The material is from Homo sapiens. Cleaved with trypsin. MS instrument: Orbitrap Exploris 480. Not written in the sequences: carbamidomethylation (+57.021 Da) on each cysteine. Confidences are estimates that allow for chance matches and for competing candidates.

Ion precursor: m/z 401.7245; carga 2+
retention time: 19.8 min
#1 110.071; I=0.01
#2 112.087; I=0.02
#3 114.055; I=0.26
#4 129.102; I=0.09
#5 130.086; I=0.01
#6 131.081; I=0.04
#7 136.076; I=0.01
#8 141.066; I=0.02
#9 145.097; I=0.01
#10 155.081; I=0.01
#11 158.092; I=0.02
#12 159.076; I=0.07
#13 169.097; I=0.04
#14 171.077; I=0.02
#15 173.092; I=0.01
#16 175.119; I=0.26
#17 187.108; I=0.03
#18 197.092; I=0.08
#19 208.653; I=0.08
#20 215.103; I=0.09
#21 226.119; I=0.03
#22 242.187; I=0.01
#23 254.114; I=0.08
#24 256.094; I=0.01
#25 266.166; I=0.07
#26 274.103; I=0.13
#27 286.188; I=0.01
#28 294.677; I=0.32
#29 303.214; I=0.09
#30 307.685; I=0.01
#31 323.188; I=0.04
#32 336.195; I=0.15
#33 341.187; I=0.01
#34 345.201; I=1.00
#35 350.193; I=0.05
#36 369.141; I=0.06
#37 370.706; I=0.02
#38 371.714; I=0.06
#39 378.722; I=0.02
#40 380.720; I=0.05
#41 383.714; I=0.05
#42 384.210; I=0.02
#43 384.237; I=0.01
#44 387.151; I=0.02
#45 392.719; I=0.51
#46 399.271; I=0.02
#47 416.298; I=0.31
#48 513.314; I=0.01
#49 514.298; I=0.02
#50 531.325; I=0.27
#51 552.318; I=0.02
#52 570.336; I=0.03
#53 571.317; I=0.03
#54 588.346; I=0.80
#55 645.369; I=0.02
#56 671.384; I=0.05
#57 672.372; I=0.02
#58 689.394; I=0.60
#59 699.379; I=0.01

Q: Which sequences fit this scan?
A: [Acetyl]-ATGDLKR, 0.99

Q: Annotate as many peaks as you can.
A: 112.09 immonium R-NH3 | 114.06 b1+ | 131.08 internal TG-CO | 141.07 internal TG-H2O | 158.09 y1-NH3+ | 159.08 internal TG | 175.12 y1+ | 187.11 a2+ | 197.09 b2-H2O+ | 215.10 b2+ | 242.19 internal LK | 254.11 b3-H2O+ | 256.09 internal TGD-H2O | 266.17 y4++ | 274.10 internal TGD | 286.19 y2-NH3+ | 294.68 y5++ | 303.21 y2+ | 336.20 y6-H2O++ | 345.20 y6++ | 369.14 b4-H2O+ | 387.15 b4+ | 392.72 p-H2O++ | 399.27 y3-NH3+ | 416.30 y3+ | 513.31 y4-H2O+ | 514.30 y4-NH3+ | 531.33 y4+ | 570.34 y5-H2O+ | 571.32 y5-NH3+ | 588.35 y5+ | 671.38 y6-H2O+ | 672.37 y6-NH3+ | 689.39 y6+

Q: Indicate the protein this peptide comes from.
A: Centrosomal protein of 44 kDa (CEP44, Q9C0F1), residues 2 to 8.

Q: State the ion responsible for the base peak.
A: m/z: 345.201 | Ion: y6++ | Description: the last 6 residues (TGDLKR), charge 2+